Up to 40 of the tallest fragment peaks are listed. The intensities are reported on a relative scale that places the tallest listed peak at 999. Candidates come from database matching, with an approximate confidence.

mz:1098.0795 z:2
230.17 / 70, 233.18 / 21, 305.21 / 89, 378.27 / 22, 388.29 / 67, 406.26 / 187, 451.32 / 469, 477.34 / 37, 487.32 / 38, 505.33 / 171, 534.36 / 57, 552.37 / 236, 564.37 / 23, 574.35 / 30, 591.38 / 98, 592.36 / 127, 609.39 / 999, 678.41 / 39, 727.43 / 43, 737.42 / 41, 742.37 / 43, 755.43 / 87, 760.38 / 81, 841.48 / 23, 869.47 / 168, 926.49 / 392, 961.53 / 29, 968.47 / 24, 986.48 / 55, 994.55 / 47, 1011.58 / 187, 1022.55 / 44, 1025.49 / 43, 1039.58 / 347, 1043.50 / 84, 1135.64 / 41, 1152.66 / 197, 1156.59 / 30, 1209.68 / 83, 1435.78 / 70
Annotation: 451.32 y1; 552.37 y2; 609.39 y3; 760.38 y4; 986.48 y6; 1043.50 y7; 1156.59 y8; 406.26 b1; 505.33 b2; 592.36 b3; 755.43 b4; 869.47 b5; 926.49 b6; 1039.58 b7; 1152.66 b8; 1209.68 b9; 1435.78 b11; 534.36 y2-H2O; 591.38 y3-H2O; 742.37 y4-H2O; 968.47 y6-H2O; 1025.49 y7-H2O; 487.32 b2-H2O; 574.35 b3-H2O; 737.42 b4-H2O; 1022.55 b7-NH3; 1135.64 b8-NH3; 378.27 a1; 477.34 a2; 564.37 a3; 727.43 a4; 841.48 a5; 1011.58 a7; 305.21 whole tag
Proposed peptides:
* (+304.21)-TVSYNGILGPEC(+47.98)GTK(+304.21) (good, 90%)
Modified residues: a TMTpro tag on the N-terminus, trioxidation on C12 and a TMTpro tag on K15
Error: +0.3 ppm
Bonds covered: 13 of 14
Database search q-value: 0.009
From protein: Protein-glutamine gamma-glutamyltransferase 2 (TGM2, P21980)
Position in protein: 513-527
Observed mass: 2194.144 Da
Order not shown by the fragments: P10-E11

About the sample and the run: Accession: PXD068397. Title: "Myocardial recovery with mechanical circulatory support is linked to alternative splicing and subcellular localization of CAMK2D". This one is from Homo sapiens. Digestion: trypsin. Analysis was carried out on Q Exactive HF-X. Fragment m/z values are singly charged equivalents where a charge could be assigned, and as recorded otherwise.